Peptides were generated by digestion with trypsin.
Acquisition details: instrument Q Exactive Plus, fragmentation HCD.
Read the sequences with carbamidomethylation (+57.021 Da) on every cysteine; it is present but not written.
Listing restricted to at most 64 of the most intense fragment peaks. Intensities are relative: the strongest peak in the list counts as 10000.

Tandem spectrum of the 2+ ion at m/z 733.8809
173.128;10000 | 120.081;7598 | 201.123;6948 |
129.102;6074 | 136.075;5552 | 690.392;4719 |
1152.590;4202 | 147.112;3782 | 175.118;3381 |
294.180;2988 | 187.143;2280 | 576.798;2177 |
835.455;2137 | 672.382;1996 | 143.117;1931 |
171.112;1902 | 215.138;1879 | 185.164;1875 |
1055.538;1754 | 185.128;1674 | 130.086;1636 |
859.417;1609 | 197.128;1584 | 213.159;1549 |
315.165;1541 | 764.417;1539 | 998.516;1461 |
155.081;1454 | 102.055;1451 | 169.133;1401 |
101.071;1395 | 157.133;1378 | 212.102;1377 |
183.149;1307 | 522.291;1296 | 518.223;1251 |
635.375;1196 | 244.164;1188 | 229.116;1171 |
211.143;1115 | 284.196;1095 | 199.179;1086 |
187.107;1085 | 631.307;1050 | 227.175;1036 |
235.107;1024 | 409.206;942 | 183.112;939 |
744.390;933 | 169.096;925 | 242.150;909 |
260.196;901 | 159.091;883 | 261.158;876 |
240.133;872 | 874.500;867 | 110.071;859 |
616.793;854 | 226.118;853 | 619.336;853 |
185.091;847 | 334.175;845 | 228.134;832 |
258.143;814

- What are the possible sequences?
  {"TVNPGYAEILDFK": 0.99}

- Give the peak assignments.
  102.06 (imm(E)), 120.08 (imm(F)), 129.10 (y1-18), 130.09 (y1-17), 136.08 (imm(Y)), 147.11 (y1), 155.08 (int(PG)), 173.13 (a2), 183.11 (b2-18), 199.18 (int(IL-28)), 201.12 (b2), 212.10 (int(NP)), 227.18 (int(IL)), 229.12 (int(LD)), 235.11 (int(YA)), 294.18 (y2), 315.17 (b3), 409.21 (y3), 518.22 (int(PGYAE)), 522.29 (y4), 576.80 (y10(2+)), 631.31 (int(PGYAEI)), 635.38 (y5), 764.42 (y6), 835.46 (y7), 998.52 (y8), 1055.54 (y9), 1152.59 (y10)

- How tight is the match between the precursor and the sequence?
  The expected m/z is 733.8799, making the error +1.3 ppm.

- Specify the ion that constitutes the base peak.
  m/z: 173.128 | Ion: a2 | Description: the first 2 residues (TV), charge 1+, minus CO